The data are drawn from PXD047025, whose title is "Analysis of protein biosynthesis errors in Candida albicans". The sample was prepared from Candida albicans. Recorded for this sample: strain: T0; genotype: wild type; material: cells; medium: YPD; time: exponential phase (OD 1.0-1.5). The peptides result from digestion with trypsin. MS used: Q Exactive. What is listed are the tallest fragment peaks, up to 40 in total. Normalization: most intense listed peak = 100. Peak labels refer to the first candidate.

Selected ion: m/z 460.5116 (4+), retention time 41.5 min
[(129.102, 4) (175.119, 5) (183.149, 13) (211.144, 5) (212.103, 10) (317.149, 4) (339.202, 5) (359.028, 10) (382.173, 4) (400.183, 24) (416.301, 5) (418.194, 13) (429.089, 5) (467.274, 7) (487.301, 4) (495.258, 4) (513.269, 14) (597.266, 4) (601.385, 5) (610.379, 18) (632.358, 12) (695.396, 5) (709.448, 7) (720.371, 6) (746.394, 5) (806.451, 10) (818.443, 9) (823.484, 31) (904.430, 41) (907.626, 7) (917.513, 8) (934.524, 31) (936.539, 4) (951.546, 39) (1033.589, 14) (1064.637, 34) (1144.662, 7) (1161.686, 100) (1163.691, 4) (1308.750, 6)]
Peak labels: y3 +IRK = 416.30, y4 +H[Carbamidomethyl] = 610.38, y5 +V = 709.45, y6 +N = 823.48, y7 +Q = 951.55, y8 +L = 1064.64, y9 +P = 1161.69, y10 +F = 1308.75, b3 +STQ = 317.15, b4 +T = 418.19, y1-H2O = 129.10, y6-NH3 = 806.45, y7-NH3 = 934.52, y9-NH3 = 1144.66, b4-H2O = 400.18, b5-H2O = 513.27, int. PL-CO = 183.15, int. PL = 211.14, int. PLQ = 339.20, int. PLQNVH[Carbamidomethyl] = 746.39
Best hit: STQTIFPLQNVH[Carbamidomethyl]IRK 75%
Measured neutral mass: 1838.017 Da